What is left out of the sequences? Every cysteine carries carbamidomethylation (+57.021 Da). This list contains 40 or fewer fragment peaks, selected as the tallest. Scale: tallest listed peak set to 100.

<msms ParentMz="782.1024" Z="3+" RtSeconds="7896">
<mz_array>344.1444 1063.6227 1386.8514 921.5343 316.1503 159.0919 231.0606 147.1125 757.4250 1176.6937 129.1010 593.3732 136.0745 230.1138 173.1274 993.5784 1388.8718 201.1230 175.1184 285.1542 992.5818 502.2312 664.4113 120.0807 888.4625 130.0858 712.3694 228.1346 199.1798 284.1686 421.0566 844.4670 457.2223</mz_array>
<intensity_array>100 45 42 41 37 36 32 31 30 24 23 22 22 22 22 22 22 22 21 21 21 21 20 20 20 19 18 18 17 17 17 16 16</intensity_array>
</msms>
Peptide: DDLLSEVWPLLAAGTVAPVIHK, probability 99%
Modified residues: none; Formula: C109H174N26O31; Calculated mass: 2343.2838 Da; Explained intensity: 70%; Bond coverage: 12 of 21; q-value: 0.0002; Observed mass: 2343.285 Da
Ion assignments:
y1 147.1125
y2 284.1686
y5 593.3732
y6 664.4113
y9 921.5343
y10 992.5818
y11 1063.6227
y12 1176.6937
y14 1386.8514
b2 231.0606
b3 344.1444
b4 457.2223
y1-H2O 129.1010
y1-NH3 130.0858
a3 316.1503
internal LS-CO 173.1274
internal LS 201.1230
internal AGT 230.1138
immonium W 159.0919
y10 iso1 993.5784

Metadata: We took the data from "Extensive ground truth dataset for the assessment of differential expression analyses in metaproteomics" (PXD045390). The proteins had been digested by trypsin. Precursors were fragmented using HCD; instrument: Orbitrap Exploris 480.